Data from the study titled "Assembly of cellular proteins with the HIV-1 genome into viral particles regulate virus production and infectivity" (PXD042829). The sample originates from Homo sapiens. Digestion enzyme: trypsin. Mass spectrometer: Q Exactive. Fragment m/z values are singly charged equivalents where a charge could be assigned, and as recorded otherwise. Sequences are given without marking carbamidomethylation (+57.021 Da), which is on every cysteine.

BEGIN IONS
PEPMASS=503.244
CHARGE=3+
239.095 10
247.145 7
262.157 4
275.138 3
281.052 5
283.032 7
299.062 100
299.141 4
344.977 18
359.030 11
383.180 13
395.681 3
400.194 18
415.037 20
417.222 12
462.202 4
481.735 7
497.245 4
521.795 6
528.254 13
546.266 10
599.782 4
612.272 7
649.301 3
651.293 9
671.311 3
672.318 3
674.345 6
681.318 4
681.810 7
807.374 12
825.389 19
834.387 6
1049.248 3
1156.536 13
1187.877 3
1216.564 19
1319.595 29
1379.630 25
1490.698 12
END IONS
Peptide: KYYLDLKENQR, carrying a calcium ion in place of two protons (+37.947 Da) at an undetermined site
Conf.: highly likely, 90%
Competing matches: n/a
Measured neutral mass: 1506.710 Da
Identified fragments: 275.138 [b2-NH3], 400.194 [y3-NH3], 417.222 [y3], 462.202 [y7-NH3 2+], 481.735 [b7 2+], 497.245 [prec-H2O 3+], 528.254 [y4-H2O], 546.266 [y4], 599.782 [y9-H2O 2+], 674.345 [y5], 681.318 [y10-H2O 2+], 681.810 [y10-NH3 2+], 834.387 [b6], 1216.564 [y9], 1379.630 [y10]